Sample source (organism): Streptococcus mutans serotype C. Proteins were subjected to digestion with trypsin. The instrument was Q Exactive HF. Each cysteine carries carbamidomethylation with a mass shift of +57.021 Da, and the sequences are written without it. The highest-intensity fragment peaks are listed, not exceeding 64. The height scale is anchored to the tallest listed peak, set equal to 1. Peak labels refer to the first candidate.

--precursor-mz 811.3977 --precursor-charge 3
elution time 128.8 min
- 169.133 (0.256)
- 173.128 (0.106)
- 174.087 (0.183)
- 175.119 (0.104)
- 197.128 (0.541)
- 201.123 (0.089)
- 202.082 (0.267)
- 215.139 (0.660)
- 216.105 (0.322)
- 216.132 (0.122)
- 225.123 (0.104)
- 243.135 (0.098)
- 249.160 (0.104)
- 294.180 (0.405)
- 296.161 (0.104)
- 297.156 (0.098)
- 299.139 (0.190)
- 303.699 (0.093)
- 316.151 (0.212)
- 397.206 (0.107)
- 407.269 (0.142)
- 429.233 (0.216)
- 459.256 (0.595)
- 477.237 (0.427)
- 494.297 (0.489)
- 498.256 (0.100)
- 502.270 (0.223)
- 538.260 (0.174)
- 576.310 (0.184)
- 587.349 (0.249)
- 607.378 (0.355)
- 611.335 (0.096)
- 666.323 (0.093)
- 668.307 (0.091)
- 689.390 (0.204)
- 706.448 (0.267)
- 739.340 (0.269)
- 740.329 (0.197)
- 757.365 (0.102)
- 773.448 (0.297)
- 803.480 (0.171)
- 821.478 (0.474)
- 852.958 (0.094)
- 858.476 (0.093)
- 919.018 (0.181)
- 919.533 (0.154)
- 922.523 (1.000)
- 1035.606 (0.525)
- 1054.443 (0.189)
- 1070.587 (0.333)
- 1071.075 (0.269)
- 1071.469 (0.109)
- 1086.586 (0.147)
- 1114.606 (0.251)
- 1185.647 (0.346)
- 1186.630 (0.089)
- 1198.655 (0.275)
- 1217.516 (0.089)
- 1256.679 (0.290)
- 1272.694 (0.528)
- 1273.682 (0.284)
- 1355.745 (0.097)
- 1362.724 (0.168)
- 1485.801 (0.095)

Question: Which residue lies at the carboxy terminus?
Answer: K, lysine.

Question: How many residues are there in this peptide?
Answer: Number of residues: 21.

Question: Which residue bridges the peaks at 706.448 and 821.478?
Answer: Difference 115.030, in line with aspartate (D) (residue mass 115.027).

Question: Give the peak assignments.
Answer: 215.139 = a2, 225.123 = b2-H2O, 243.135 = b2, 294.180 = y2, 316.151 = int. TDV, 407.269 = y3, 429.233 = int. LTDV, 494.297 = y4, 607.378 = y5, 668.307 = b6-H2O, 706.448 = y6, 739.340 = b7-H2O, 740.329 = b7-NH3, 821.478 = y7, 922.523 = y8, 1035.606 = y9, 1054.443 = b10-NH3, 1071.469 = b10, 1198.655 = y10, 1217.516 = b11-NH3

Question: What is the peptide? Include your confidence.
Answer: EINTNNAQGEYYLTDVISIFK
Reliability: 90%

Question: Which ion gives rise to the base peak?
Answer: m/z 922.523, ion y8, the last 8 residues (TDVISIFK), charge 1+.

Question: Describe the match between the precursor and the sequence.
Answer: The theoretical m/z is 811.4042, which gives an error of -8.0 ppm.

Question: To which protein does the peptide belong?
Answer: Bifunctional protein GlmU (glmU, Q8DSX2), residues 186 to 206.

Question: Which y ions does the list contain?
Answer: y2, y3, y4, y5, y6, y7, y8, y9 and y10.